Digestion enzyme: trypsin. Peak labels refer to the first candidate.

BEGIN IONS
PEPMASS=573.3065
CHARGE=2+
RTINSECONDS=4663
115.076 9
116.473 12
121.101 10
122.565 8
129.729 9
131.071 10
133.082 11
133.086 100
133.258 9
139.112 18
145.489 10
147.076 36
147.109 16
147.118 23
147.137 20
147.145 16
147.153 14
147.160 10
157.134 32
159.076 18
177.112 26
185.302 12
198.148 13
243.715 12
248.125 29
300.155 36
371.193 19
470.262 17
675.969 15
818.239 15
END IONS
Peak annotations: 147.076 = y2 +GA | 248.125 = y3 +T | 300.155 = b3 +ALD | 371.193 = b4 +A | 470.262 = b5 +V | 157.134 = a2
Candidate sequences:
1. ALDAVIESVTGA [0.90]
PTMs: none | Elemental formula: C49H84N12O19 | Calculated monoisotopic mass: 1144.5976 Da | Explained intensity: 29% | Precursor neutral mass: 1144.598 Da | Specificity: one end was not made by the enzyme | Order not shown by the fragments: A1-D3, I6-V9, G11-A12